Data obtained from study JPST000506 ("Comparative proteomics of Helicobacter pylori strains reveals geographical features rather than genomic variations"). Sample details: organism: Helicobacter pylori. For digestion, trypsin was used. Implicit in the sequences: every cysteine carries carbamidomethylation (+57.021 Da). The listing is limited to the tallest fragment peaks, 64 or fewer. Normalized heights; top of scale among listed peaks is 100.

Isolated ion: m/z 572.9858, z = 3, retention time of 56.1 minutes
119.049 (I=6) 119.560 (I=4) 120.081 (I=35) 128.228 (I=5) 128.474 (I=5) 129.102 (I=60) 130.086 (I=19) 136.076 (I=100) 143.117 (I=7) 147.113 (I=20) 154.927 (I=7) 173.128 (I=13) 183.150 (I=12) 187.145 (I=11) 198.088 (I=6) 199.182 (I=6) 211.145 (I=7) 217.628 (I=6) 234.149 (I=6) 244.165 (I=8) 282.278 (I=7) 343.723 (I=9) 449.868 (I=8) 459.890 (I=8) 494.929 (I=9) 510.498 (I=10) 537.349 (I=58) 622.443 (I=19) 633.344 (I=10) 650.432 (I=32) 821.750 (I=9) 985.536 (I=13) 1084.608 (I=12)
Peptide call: RLPLGLYDGVHVYSK
Estimated probability: 0.90
Modified residues: none
Calculated mass: 1715.9359 Da
Error: -0.2 ppm
Intensity explained: 67%
Bond coverage: 6 of 14
Order not fixed by the main ion series: R1-G5, Y7-G9, H11-Y13
Identified fragments: [(147.113, "y1"), (234.149, "y2"), (633.344, "y5"), (537.349, "b5"), (650.432, "b6"), (985.536, "b9"), (1084.608, "b10"), (129.102, "y1-H2O"), (130.086, "y1-NH3"), (622.443, "a6"), (183.150, "LP-CO internal"), (211.145, "LP internal"), (136.076, "immonium Y")]